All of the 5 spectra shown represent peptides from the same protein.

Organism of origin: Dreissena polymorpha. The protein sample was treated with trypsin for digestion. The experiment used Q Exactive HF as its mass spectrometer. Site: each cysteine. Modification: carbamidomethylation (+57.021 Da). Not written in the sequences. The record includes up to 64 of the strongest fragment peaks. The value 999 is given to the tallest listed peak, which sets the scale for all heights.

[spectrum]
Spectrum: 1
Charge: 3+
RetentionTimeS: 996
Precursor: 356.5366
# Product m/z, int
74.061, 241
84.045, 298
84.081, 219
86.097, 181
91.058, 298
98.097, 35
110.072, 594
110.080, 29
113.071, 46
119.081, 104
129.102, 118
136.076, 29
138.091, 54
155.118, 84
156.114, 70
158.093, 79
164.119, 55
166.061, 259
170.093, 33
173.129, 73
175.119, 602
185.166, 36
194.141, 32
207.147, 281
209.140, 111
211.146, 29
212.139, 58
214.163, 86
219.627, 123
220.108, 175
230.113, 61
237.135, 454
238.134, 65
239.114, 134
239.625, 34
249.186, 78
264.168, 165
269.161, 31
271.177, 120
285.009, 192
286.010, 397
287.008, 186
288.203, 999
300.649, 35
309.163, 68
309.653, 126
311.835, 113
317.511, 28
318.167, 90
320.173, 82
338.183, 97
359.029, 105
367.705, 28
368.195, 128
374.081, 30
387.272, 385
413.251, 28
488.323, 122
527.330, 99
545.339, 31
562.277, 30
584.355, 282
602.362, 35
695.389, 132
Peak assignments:
y2+: 288.203
y1+: 175.119
imm. H: 110.072
b2+: 237.135
y3+: 387.272
imm. Q-NH3: 84.045
y6-H2O+: 584.355
imm. T: 74.061
imm. L/I: 86.097
y5-H2O++: 264.168
int(HT): 239.114
y4+: 488.323
y2-NH3+: 271.177
a2+: 209.140
y5-H2O+: 527.330
b3+: 338.183
b3-H2O+: 320.173
y1-NH3+: 158.093
int(TQ): 230.113
y6+: 602.362
y3++: 194.141
y5+: 545.339
b6-H2O+: 562.277
Top candidate: VHTQGGTVIR
P(correct): 99%

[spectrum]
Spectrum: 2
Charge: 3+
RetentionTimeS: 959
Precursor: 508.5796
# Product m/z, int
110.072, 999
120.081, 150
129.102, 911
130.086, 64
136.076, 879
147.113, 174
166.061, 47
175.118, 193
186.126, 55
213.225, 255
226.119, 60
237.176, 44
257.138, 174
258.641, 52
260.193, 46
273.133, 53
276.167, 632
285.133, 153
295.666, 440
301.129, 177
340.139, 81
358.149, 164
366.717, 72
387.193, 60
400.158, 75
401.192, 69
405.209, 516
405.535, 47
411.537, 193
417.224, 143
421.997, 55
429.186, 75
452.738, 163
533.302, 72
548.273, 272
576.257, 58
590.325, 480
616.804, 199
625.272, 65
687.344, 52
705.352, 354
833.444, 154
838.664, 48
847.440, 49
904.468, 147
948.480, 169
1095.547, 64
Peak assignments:
imm. H: 110.072
imm. Y: 136.076
y2+: 276.167
y3+: 405.209
y5+: 590.325
y5++: 295.666
y6+: 705.352
y9++: 548.273
y10++: 616.804
y1+: 175.118
y10+++: 411.537
int(YH): 301.129
int(HF-CO): 257.138
y8+: 948.480
int(GYH): 358.149
y7+: 833.444
int(HF): 285.133
imm. F: 120.081
y7++: 417.224
int(HFD): 400.158
b4+: 429.186
y4+: 533.302
b7-H2O++: 401.192
y9+: 1095.547
y3-H2O+: 387.193
b5+: 576.257
int(YH-CO): 273.133
y4-NH3++: 258.641
y6-H2O+: 687.344
Top candidate: AGYHFDKDGKETR
P(correct): 99%

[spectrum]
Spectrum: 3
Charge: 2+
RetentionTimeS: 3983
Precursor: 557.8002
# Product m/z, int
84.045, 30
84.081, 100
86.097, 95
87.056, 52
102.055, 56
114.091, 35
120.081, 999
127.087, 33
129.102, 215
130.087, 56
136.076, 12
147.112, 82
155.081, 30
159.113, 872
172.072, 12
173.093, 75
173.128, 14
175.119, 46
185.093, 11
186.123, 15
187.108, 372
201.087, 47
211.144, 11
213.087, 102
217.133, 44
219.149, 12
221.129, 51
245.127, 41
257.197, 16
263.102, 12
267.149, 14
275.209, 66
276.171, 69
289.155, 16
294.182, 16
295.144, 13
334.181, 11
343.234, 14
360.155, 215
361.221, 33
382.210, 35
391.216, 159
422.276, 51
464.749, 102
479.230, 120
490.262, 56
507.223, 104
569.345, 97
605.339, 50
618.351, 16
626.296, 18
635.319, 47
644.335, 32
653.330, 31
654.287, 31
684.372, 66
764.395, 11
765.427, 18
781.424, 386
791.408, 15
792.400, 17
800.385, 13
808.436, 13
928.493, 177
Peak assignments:
imm. F: 120.081
a2+: 159.113
y6+: 781.424
b2+: 187.108
y1-H2O+: 129.102
int(FPD): 360.155
y7+: 928.493
y6++: 391.216
int(FPDF): 507.223
int(PD): 213.087
y7++: 464.749
imm. K-NH3: 84.081
y4+: 569.345
y1+: 147.112
int(FK): 276.171
y2+: 275.209
y5+: 684.372
y1-NH3+: 130.087
y3+: 422.276
int(PDFFK): 635.319
int(FP-CO): 217.133
int(FP): 245.127
y6-H2O++: 382.210
y2-H2O+: 257.197
int(FF-CO): 267.149
int(FF): 295.144
int(DF): 263.102
int(PD-CO): 185.093
y6-NH3+: 764.395
Top candidate: SVFPDFFKK
P(correct): 99%

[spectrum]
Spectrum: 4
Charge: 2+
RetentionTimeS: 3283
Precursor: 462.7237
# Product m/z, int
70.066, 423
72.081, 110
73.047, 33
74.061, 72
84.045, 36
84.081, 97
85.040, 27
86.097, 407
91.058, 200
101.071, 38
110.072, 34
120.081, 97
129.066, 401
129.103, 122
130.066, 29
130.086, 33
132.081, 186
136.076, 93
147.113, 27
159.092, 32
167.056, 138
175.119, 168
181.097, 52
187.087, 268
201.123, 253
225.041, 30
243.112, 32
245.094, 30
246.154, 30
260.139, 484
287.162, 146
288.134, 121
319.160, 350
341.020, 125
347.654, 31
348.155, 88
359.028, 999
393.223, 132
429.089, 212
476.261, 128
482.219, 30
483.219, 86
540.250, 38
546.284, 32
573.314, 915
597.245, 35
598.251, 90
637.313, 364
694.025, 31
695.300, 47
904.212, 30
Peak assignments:
y5-CH4SO+: 573.314
a2+: 260.139
imm. P: 70.066
y5+: 637.313
y5++: 319.160
y1+: 175.119
y5-CH4SO++: 287.162
y3+: 393.223
y4-CH4SO+: 476.261
b2+: 288.134
imm. F: 120.081
a1+: 74.061
imm. W: 159.092
y2+: 246.154
Top candidate: TWPM[Oxidation]FAR
P(correct): 98%

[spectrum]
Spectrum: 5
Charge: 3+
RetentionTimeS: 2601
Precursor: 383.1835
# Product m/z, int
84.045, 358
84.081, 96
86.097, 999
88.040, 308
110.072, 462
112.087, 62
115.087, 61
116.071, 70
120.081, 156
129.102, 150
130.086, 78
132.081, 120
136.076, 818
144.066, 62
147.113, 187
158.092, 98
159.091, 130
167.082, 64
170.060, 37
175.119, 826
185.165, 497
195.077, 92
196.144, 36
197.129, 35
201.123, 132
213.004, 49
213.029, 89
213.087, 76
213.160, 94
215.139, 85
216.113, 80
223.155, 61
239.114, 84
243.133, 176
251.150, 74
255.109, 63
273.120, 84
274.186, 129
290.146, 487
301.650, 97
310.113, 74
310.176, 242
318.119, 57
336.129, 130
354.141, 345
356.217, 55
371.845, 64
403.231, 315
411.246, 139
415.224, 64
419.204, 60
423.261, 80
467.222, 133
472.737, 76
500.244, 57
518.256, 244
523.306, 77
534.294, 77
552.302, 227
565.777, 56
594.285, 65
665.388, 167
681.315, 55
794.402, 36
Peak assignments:
imm. L/I: 86.097
y1+: 175.119
imm. Y: 136.076
y2+: 290.146
imm. H: 110.072
b3+: 354.141
y3+: 403.231
a1+: 88.040
y4+: 518.256
b4+: 467.222
b3-H2O+: 336.129
y1-NH3+: 158.092
y2-NH3+: 273.120
int(TH): 239.114
int(HL): 251.150
imm. R-NH3: 112.087
int(HL-CO): 223.155
y4-H2O+: 500.244
y5+: 681.315
y6+: 794.402
Top candidate: DTHLYDLDR
P(correct): 99%

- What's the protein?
  Maltase (DPMN_083432, A0A9D3Y8W0).